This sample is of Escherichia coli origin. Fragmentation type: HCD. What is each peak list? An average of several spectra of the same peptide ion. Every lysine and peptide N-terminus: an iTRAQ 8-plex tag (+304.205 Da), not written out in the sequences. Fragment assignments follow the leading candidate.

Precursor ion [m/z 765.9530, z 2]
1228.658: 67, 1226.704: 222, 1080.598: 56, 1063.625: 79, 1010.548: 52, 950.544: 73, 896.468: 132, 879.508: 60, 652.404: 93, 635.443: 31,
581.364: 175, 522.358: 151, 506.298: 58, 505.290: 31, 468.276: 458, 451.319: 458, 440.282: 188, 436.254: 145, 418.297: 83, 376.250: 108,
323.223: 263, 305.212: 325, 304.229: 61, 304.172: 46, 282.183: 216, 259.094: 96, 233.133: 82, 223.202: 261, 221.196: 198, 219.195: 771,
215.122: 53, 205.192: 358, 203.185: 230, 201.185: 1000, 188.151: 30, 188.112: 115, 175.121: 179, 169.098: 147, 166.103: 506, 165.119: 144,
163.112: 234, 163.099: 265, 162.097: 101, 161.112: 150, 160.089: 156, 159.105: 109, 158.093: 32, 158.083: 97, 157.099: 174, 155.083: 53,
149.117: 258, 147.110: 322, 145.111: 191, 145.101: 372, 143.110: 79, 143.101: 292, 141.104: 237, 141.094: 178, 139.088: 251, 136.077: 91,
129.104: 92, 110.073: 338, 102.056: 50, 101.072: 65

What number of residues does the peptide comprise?
8 amino acid residues.

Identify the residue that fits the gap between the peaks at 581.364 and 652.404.
It works out to 71.040, which fits alanine (A) (residue mass 71.037).

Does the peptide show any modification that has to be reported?
No modifications to list.

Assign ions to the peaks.
102.056 → immonium E
136.077 → immonium Y
305.212 → intact tag
440.282 → a(1)
451.319 → y(1)
468.276 → b(1)
522.358 → y(2)
581.364 → b(2)
635.443 → y(3)
652.404 → b(3)
879.508 → y(5)
896.468 → b(5)
950.544 → y(6)
1063.625 → y(7)
1080.598 → b(7)

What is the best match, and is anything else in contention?
YLADEIAK
Match confidence: high

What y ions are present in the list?
y1, y2, y3, y5, y6 and y7.

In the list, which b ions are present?
b1, b2, b3, b5 and b7.